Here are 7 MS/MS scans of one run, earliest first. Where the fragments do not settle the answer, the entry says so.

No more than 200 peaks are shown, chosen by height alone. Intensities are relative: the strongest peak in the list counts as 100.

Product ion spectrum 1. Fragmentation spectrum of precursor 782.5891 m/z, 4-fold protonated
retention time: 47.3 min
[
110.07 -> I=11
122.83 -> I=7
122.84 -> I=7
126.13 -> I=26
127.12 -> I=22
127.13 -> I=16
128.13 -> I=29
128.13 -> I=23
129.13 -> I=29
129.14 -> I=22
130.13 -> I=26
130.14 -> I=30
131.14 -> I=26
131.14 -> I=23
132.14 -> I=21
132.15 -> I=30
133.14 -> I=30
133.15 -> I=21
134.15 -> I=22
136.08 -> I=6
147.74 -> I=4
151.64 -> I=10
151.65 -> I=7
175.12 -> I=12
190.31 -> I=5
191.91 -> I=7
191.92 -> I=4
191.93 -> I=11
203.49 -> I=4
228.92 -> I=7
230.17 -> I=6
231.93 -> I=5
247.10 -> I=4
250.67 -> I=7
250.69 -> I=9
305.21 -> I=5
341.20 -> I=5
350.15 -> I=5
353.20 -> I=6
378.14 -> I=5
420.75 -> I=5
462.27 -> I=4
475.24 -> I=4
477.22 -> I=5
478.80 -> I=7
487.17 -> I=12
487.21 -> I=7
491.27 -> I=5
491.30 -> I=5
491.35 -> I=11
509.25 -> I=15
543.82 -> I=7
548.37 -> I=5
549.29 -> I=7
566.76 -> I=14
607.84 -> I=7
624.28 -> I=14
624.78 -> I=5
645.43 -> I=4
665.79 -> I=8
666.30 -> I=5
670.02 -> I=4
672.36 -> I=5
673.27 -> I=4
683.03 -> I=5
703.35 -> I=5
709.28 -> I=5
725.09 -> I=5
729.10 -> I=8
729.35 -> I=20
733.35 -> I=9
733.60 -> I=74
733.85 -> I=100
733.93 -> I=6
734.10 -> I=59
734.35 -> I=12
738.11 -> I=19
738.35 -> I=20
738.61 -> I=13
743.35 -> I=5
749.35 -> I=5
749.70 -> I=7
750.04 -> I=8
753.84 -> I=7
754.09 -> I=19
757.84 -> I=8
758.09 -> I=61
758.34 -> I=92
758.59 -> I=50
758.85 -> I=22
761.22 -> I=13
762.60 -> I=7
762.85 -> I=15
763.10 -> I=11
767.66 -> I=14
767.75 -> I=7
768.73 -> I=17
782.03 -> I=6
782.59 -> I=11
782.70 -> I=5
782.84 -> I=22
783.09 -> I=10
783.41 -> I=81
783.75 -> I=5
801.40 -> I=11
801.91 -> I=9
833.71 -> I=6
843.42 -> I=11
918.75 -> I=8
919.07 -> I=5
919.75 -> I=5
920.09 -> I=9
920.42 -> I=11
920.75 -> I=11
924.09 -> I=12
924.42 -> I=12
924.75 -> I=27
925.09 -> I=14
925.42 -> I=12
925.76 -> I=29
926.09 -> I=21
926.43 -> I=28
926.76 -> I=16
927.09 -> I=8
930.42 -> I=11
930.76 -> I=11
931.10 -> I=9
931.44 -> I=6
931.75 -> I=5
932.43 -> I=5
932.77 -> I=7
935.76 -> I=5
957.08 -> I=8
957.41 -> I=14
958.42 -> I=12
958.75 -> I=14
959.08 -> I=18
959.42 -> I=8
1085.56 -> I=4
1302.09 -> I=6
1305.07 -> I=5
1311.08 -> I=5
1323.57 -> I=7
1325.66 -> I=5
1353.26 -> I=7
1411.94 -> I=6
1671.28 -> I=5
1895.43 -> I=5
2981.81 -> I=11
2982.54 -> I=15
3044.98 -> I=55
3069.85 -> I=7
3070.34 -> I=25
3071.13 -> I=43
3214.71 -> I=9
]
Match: [TMTpro]-EDRENS[Phospho]DDT[Phospho]EEEEEVSYK[TMTpro]R [fairly confident, 90%]
Backbone bonds with an ion: 8 of 18
Explained peaks:
y1 175.12
y5^2+ 478.80
y7^2+ 607.84
y8^2+ 672.36
y10^2+ 801.40
b2 549.29
b3^2+ 353.20
b8^2+ 673.27
y4-17^2+ 420.75
b6-98^2+ 509.25
b7-98^2+ 566.76
b8-98^2+ 624.28
precursor-98^4+ 758.09
precursor^4+ 782.59
Y immonium 136.08
tag ion 305.21
reporter 126.13
reporter 127.12
reporter 127.13
reporter 128.13
reporter 128.13
reporter 129.13
reporter 129.14
reporter 130.13
reporter 130.14
reporter 131.14
reporter 131.14
reporter 132.14
reporter 132.15
reporter 133.14
reporter 133.15
reporter 134.15
b8-98^2+ isotope 624.78
precursor-98^4+ isotope 758.34
precursor-98^4+ 2nd isotope 758.59
precursor-98^4+ 3rd isotope 758.85
y10^2+ isotope 801.91

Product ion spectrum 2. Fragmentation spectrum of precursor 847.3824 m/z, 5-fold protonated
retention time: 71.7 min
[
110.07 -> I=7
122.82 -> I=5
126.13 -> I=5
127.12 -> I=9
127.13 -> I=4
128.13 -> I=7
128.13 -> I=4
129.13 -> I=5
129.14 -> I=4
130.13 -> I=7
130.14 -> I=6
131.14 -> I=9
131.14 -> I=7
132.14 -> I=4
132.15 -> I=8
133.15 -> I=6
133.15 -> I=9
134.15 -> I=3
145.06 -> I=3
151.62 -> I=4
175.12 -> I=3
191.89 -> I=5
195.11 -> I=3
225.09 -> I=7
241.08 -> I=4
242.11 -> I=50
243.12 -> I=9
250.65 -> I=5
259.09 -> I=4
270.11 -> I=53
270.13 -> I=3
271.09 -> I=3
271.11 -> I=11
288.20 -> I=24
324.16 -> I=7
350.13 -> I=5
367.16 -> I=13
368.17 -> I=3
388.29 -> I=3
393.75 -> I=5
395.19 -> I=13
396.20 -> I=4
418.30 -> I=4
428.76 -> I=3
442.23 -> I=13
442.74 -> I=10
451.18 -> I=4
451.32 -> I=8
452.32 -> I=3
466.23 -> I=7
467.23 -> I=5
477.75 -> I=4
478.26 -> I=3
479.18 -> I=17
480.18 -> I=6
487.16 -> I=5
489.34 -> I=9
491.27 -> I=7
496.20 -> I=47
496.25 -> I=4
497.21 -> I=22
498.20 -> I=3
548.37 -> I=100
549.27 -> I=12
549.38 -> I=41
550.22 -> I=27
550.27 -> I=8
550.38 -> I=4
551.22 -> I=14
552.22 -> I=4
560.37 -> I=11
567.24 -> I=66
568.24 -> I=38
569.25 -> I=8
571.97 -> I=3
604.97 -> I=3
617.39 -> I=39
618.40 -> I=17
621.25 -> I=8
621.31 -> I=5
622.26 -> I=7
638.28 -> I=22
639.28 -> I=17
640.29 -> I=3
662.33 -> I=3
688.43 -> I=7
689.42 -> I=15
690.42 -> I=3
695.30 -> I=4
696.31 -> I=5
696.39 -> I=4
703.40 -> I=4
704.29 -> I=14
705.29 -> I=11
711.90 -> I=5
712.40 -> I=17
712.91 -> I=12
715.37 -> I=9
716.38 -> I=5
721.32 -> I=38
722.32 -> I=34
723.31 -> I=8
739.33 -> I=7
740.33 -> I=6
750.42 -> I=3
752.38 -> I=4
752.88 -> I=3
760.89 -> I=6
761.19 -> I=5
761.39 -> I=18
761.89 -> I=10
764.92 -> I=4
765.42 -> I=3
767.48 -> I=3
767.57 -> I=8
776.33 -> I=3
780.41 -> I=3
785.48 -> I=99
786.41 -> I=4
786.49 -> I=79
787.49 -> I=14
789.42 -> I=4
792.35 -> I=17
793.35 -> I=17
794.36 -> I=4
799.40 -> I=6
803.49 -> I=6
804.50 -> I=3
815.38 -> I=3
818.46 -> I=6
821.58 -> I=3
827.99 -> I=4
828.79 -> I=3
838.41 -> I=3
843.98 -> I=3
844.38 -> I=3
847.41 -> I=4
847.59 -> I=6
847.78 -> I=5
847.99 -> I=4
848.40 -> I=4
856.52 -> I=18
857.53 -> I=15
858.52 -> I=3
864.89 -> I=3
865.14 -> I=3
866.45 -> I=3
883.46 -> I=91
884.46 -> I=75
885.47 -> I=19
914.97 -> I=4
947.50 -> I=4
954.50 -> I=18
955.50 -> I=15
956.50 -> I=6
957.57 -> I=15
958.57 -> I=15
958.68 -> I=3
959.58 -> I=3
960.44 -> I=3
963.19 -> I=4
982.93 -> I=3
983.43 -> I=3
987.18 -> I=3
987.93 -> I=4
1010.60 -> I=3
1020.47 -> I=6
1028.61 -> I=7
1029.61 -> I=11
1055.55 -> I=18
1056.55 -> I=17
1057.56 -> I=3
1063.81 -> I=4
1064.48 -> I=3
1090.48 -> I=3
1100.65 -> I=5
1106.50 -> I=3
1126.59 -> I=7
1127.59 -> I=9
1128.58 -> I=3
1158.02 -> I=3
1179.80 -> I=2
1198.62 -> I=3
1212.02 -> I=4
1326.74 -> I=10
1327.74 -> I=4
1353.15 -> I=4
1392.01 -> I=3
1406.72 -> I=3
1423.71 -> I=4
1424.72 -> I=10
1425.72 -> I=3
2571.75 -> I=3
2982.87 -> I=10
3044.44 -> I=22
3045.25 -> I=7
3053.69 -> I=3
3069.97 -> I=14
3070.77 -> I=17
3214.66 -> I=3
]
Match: [TMTpro]-IAAEEEEENDGHYQEEEDGGAHS[Phospho]LK[TMTpro]DVC[Carbamidomethyl]DLR [fairly confident, 90%]
Backbone bonds with an ion: 10 of 30
Explained peaks:
y1 175.12
y2 288.20
y5 662.33
b1 418.30
b2 489.34
b3 560.37
b4 689.42
b5 818.46
b6 947.50
b14^2+ 960.44
y9-98^2+ 696.39
y10-98^2+ 764.92
y14-98^2+ 914.97
precursor-17^5+ 843.98
H immonium 110.07
reporter 126.13
reporter 127.12
reporter 127.13
reporter 128.13
reporter 128.13
reporter 129.13
reporter 129.14
reporter 130.13
reporter 130.14
reporter 131.14
reporter 131.14
reporter 132.14
reporter 132.15
reporter 133.15
reporter 133.15
reporter 134.15
b4 isotope 690.42
y10-98^2+ isotope 765.42

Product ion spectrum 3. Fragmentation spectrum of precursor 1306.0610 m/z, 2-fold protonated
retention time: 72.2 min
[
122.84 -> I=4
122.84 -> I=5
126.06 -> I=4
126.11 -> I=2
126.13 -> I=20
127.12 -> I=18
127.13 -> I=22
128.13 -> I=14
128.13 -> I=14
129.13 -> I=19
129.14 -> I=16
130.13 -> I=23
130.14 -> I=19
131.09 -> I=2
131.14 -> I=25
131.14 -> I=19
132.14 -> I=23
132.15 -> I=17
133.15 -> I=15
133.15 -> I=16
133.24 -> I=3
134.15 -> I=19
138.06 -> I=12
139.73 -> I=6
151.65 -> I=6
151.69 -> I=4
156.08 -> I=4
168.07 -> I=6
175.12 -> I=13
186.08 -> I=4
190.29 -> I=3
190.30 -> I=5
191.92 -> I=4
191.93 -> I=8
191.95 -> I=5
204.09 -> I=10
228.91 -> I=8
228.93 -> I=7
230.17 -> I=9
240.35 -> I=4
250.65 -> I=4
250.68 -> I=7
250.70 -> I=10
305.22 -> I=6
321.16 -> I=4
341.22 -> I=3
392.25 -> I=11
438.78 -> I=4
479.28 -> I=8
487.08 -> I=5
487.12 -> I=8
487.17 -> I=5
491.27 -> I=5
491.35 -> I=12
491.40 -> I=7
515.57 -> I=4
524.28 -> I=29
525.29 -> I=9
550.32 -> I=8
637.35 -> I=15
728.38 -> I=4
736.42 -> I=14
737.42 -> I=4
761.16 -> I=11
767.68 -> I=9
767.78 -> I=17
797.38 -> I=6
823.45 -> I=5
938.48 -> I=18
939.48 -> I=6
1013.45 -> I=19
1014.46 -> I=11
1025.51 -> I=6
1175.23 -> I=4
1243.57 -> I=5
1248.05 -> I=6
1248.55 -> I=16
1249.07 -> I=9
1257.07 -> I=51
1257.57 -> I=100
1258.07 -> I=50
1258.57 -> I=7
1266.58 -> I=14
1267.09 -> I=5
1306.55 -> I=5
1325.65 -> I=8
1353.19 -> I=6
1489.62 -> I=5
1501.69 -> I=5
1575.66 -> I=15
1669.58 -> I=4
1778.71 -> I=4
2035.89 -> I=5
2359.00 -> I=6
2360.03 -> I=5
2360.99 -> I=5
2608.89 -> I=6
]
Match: [TMTpro]-SSASVSDSS[Phospho]GFSDSESADSVYR [tentative, 55%] / [TMTpro]-SSASVSDSSGFS[Phospho]DSESADSVYR [doubtful, 35%]
The peaks do not settle the modification site.
Explained peaks, assuming the first:
y1 175.12
y4 524.28
y7 797.38
y9 1013.45
b1 392.25
b2 479.28
b3 550.32
b4 637.35
b5 736.42
b6 823.45
b7 938.48
b8 1025.51
y2-17 321.16
y15-98 1575.66
precursor-98^2+ 1257.07
tag ion 305.22
reporter 126.13
reporter 127.12
reporter 127.13
reporter 128.13
reporter 128.13
reporter 129.13
reporter 129.14
reporter 130.13
reporter 130.14
reporter 131.14
reporter 131.14
reporter 132.14
reporter 132.15
reporter 133.15
reporter 133.15
reporter 134.15
y4 isotope 525.29
b5 isotope 737.42
b7 isotope 939.48
y9 isotope 1014.46
precursor-98^2+ isotope 1257.57
precursor-98^2+ 2nd isotope 1258.07
precursor-98^2+ 3rd isotope 1258.57

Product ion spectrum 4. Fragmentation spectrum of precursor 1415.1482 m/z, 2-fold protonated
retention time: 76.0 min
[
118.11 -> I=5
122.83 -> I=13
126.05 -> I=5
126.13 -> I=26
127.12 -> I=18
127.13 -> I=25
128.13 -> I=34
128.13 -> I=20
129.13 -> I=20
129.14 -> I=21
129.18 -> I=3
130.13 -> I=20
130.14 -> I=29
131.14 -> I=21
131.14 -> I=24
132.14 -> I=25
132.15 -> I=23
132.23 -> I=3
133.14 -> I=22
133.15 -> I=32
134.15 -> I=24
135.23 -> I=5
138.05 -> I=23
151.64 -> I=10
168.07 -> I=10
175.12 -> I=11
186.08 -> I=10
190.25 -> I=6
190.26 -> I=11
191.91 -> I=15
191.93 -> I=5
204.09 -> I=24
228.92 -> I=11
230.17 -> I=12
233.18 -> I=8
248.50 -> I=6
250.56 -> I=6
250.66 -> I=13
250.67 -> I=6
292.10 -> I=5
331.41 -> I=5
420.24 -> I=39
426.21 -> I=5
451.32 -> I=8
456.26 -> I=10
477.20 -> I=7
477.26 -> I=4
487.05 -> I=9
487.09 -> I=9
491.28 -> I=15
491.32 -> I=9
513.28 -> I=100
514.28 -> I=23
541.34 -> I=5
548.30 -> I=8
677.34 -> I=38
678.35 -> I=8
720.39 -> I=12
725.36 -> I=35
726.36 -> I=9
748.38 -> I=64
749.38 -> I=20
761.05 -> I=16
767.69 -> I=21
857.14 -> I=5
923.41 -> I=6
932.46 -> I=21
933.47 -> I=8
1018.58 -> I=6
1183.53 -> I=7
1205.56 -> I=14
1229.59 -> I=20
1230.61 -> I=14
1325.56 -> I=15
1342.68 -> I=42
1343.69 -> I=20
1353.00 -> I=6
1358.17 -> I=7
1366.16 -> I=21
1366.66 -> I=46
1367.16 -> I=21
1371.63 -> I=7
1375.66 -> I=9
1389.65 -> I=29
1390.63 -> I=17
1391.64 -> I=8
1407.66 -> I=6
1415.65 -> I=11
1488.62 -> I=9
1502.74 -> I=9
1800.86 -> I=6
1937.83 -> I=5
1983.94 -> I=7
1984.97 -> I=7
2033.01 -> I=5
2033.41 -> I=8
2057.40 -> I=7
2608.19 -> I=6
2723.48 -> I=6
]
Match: [TMTpro]-DQEAPSPEALPSPGQES[Phospho]PDGPSPR [fairly confident, 95%]
Backbone bonds with an ion: 11 of 23
Explained peaks:
y1 175.12
y4 456.26
y5 513.28
y7 725.36
b1 420.24
b2 548.30
b3 677.34
b4 748.38
b6 932.46
b9 1229.59
b10 1342.68
y12-98 1205.56
y14-98 1389.65
y15-98 1502.74
y20-98 1983.94
a4 720.39
precursor-98^2+ 1366.16
reporter 126.13
reporter 127.12
reporter 127.13
reporter 128.13
reporter 128.13
reporter 129.13
reporter 129.14
reporter 130.13
reporter 130.14
reporter 131.14
reporter 131.14
reporter 132.14
reporter 132.15
reporter 133.14
reporter 133.15
reporter 134.15
y5 isotope 514.28
b3 isotope 678.35
y7 isotope 726.36
b4 isotope 749.38
b6 isotope 933.47
b9 isotope 1230.61
b10 isotope 1343.69
precursor-98^2+ isotope 1366.66
precursor-98^2+ 2nd isotope 1367.16

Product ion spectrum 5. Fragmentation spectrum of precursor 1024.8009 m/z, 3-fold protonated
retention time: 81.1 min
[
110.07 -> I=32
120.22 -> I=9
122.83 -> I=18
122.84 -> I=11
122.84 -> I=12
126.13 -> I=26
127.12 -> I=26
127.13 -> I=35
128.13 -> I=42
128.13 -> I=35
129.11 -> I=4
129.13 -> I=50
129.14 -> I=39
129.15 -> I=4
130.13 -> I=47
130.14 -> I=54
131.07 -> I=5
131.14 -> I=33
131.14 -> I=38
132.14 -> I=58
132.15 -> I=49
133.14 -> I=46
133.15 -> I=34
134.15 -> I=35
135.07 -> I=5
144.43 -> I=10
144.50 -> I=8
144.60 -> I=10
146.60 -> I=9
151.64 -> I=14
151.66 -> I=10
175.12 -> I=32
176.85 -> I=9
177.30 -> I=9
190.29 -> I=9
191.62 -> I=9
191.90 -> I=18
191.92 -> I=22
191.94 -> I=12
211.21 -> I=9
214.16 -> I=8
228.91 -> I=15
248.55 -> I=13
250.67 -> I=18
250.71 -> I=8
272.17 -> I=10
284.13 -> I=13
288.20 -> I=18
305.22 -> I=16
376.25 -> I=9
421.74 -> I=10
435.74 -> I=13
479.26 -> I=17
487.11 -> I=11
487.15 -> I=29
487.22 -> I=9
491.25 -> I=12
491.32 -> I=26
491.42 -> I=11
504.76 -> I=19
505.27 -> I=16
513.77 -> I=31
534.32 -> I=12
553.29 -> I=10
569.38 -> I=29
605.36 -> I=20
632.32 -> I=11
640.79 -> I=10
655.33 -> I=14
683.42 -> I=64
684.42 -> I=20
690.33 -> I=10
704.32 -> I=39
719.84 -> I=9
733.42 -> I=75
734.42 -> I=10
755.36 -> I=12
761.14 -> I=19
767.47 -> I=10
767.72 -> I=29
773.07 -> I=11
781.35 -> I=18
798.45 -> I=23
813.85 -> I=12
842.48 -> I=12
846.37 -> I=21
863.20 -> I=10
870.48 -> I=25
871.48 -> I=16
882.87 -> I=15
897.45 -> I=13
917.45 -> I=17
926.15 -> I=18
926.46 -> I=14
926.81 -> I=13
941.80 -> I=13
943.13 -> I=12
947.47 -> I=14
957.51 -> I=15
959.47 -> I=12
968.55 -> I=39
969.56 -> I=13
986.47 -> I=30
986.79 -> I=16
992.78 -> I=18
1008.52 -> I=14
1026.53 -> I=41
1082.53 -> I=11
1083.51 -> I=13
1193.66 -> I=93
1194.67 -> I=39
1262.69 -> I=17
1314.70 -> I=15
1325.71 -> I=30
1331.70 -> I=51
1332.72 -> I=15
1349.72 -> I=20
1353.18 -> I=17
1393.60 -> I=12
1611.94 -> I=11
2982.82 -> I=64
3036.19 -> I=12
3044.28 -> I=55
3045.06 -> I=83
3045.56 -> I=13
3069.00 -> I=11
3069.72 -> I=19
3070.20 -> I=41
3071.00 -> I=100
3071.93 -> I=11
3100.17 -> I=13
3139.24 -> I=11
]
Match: [TMTpro]-TQAQHSS[Phospho]PGEM[Oxidation]ASS[Phospho]PQGLDNPALLR [fairly confident, 95%]
Backbone bonds with an ion: 13 of 24
Explained peaks:
y1 175.12
y2 288.20
y2^2+ 144.60
y5 569.38
y6 683.42
y7 798.45
y9 968.55
y11 1193.66
b2 534.32
b3 605.36
b4 733.42
b5 870.48
b5^2+ 435.74
b6 957.51
b6^2+ 479.26
b10^2+ 704.32
y12-98 1262.69
y13-98 1349.72
b7-98 1026.53
b7-98^2+ 513.77
b10-98^2+ 655.33
a5 842.48
PGE internal 284.13
H immonium 110.07
tag ion 305.22
reporter 126.13
reporter 127.12
reporter 127.13
reporter 128.13
reporter 128.13
reporter 129.13
reporter 129.14
reporter 130.13
reporter 130.14
reporter 131.14
reporter 131.14
reporter 132.14
reporter 132.15
reporter 133.14
reporter 133.15
reporter 134.15
y6 isotope 684.42
b4 isotope 734.42
b5 isotope 871.48
y9 isotope 969.56
y11 isotope 1194.67

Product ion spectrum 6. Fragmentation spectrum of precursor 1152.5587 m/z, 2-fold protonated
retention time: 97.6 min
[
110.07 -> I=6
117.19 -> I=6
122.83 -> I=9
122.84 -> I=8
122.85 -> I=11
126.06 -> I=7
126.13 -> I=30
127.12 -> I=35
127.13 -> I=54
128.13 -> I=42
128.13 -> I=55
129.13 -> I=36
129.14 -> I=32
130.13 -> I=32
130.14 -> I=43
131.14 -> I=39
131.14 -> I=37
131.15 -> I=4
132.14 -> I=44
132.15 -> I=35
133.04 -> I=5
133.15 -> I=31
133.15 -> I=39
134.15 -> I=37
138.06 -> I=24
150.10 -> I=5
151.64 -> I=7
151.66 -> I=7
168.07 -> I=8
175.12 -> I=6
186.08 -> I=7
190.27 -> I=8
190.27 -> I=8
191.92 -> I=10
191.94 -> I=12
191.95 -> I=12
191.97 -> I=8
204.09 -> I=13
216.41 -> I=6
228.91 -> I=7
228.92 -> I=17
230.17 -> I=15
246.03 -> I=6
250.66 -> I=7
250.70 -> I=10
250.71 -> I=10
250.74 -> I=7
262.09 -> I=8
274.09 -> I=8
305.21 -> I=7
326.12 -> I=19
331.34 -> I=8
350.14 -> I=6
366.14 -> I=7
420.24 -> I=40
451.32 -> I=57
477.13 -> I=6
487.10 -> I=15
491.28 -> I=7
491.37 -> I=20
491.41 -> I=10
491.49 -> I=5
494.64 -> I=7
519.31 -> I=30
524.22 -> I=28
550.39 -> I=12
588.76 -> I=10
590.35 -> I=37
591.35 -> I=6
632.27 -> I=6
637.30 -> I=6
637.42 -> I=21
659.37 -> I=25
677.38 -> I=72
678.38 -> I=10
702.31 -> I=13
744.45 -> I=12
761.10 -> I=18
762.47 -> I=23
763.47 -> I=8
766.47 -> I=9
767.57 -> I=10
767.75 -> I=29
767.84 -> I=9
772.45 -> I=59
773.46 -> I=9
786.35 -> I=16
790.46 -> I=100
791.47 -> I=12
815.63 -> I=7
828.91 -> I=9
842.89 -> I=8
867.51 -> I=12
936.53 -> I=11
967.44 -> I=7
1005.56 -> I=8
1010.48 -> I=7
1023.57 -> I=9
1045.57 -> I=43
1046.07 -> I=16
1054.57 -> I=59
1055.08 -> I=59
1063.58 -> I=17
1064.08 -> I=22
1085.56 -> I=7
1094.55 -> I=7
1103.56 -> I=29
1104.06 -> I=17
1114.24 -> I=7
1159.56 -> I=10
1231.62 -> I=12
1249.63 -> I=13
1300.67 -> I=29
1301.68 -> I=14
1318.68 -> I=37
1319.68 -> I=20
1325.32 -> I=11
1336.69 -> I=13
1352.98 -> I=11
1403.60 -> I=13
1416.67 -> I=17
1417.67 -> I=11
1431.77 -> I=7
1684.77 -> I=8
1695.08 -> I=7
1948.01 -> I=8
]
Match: [TMTpro]-DVASIPS[Phospho]ESS[Phospho]TESVK[TMTpro] [leaning, 75%] / [TMTpro]-DVASIPS[Phospho]ES[Phospho]STESVK[TMTpro] [doubtful, 15%]
The peaks do not settle the modification site.
Explained peaks, assuming the first:
y1 451.32
y2 550.39
y3 637.42
y4 766.47
y5 867.51
b1 420.24
b2 519.31
b3 590.35
b4 677.38
b5 790.46
y6-98 936.53
y7-98 1023.57
y10-98 1416.67
b4-18 659.37
b5-18 772.45
a5 762.47
precursor-98^2+ 1103.56
tag ion 305.21
reporter 126.13
reporter 127.12
reporter 127.13
reporter 128.13
reporter 128.13
reporter 129.13
reporter 129.14
reporter 130.13
reporter 130.14
reporter 131.14
reporter 131.14
reporter 131.15
reporter 132.14
reporter 132.15
reporter 133.15
reporter 133.15
reporter 134.15
b3 isotope 591.35
b4 isotope 678.38
a5 isotope 763.47
b5-18 isotope 773.46
b5 isotope 791.47
precursor-98^2+ isotope 1104.06
y10-98 isotope 1417.67

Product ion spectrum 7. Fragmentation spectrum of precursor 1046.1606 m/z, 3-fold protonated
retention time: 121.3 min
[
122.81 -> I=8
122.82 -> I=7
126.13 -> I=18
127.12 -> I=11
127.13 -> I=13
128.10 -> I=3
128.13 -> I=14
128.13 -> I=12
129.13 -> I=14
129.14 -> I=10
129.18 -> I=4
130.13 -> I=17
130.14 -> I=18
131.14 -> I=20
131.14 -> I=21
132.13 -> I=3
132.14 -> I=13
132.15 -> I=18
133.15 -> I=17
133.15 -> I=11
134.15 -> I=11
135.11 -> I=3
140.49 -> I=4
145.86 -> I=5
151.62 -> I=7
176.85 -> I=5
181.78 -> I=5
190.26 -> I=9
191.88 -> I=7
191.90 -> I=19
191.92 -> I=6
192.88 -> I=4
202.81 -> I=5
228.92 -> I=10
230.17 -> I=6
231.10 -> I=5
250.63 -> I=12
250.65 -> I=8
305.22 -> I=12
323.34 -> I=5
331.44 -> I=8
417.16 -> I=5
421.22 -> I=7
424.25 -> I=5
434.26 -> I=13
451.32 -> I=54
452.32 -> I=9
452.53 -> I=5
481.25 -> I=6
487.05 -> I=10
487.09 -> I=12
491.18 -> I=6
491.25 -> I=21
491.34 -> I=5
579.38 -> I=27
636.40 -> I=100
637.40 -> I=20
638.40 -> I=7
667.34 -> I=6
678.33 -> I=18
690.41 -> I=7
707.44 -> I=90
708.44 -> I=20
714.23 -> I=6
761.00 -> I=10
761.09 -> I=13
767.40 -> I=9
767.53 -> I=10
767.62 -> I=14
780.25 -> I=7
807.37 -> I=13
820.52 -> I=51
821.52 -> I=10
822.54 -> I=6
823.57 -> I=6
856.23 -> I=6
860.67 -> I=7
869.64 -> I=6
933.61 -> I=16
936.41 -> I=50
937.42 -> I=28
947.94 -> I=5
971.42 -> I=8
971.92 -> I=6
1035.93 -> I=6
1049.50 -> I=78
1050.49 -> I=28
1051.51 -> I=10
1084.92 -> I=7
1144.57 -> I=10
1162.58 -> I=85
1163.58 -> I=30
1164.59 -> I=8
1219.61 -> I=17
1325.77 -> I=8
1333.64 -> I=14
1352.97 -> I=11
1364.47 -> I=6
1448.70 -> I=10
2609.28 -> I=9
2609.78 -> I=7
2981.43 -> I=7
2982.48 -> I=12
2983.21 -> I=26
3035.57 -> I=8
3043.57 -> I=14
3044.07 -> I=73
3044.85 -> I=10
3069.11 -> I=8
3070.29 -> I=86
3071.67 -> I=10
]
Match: [TMTpro]-EEDEELLGNNDS[Phospho]DETELLAGQK[TMTpro] [tentative, 55%] / [TMTpro]-EEDEELLGNNDSDET[Phospho]ELLAGQK[TMTpro] [tentative, 45%]
The peaks do not settle the modification site.
Explained peaks, assuming the first:
y1 451.32
y2 579.38
y3 636.40
y4 707.44
y5 820.52
y6 933.61
b1 434.26
b3 678.33
b4 807.37
b5 936.41
b6 1049.50
b7 1162.58
b8 1219.61
b9 1333.64
y4-17 690.41
b7-18 1144.57
ET internal 231.10
tag ion 305.22
reporter 126.13
reporter 127.12
reporter 127.13
reporter 128.13
reporter 128.13
reporter 129.13
reporter 129.14
reporter 130.13
reporter 130.14
reporter 131.14
reporter 131.14
reporter 132.14
reporter 132.15
reporter 133.15
reporter 133.15
reporter 134.15
y1 isotope 452.32
y3 isotope 637.40
y4 isotope 708.44
y5 isotope 821.52
b5 isotope 937.42
b6 isotope 1050.49

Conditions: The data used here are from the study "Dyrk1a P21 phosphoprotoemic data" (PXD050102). Sample species: Mus musculus. Sample conditions: material: whole brain; time: postnatal day 21; extract: phosphopeptide immunoaffinity enrichment. The protein sample was treated with trypsin for digestion. For these measurements the instrument was Orbitrap Fusion and fragmentation was done by HCD.